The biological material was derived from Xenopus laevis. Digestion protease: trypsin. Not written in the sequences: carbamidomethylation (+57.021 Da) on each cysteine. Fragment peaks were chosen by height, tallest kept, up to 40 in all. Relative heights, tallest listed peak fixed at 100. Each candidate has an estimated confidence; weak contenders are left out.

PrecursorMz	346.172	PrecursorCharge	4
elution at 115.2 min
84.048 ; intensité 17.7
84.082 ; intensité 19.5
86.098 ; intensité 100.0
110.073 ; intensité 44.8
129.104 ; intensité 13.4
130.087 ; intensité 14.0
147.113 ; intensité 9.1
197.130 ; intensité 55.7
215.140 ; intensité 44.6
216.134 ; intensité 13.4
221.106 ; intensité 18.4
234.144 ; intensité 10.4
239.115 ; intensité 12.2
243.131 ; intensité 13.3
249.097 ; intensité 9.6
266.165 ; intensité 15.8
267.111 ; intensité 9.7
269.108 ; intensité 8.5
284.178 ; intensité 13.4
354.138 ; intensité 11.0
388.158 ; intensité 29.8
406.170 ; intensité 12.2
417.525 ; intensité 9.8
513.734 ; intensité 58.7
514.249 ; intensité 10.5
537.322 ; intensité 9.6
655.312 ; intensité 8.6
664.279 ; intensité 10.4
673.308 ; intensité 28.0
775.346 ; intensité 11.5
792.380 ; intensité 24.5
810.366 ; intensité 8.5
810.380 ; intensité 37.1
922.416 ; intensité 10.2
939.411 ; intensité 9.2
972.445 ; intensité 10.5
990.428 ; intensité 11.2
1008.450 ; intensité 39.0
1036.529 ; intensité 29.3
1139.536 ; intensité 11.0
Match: LELSEHTCQHK, probability 99%
Elemental formula: C57H92N18O20S
Calculated mass: 1380.6456 Da
Explained intensity: 70%
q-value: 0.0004
Observed mass: 1380.659 Da
Order taken from the database: L1-E2, C8-Q9
What each peak is:
84.048 ; intensité 17.7 ?
84.082 ; intensité 19.5 K-NH3 immonium
86.098 ; intensité 100.0 L/I immonium
110.073 ; intensité 44.8 H immonium
129.104 ; intensité 13.4 y1-H2O
130.087 ; intensité 14.0 y1-NH3
147.113 ; intensité 9.1 y1
197.130 ; intensité 55.7 ?
215.140 ; intensité 44.6 a2
216.134 ; intensité 13.4 ?
221.106 ; intensité 18.4 HT-H2O internal
234.144 ; intensité 10.4 ?
239.115 ; intensité 12.2 HT internal
243.131 ; intensité 13.3 b2
249.097 ; intensité 9.6 EH-H2O internal
266.165 ; intensité 15.8 y2-H2O
267.111 ; intensité 9.7 EH internal
269.108 ; intensité 8.5 ?
284.178 ; intensité 13.4 y2
354.138 ; intensité 11.0 SEH internal
388.158 ; intensité 29.8 ?
406.170 ; intensité 12.2 ?
417.525 ; intensité 9.8 ?
513.734 ; intensité 58.7 y8(2+)
514.249 ; intensité 10.5 ?
537.322 ; intensité 9.6 ?
655.312 ; intensité 8.6 y5-H2O
664.279 ; intensité 10.4 ?
673.308 ; intensité 28.0 y5
775.346 ; intensité 11.5 ?
792.380 ; intensité 24.5 b7-H2O
810.366 ; intensité 8.5 y6
810.380 ; intensité 37.1 b7
922.416 ; intensité 10.2 y7-NH3
939.411 ; intensité 9.2 y7
972.445 ; intensité 10.5 ?
990.428 ; intensité 11.2 ?
1008.450 ; intensité 39.0 y8-H2O
1036.529 ; intensité 29.3 ?
1139.536 ; intensité 11.0 y9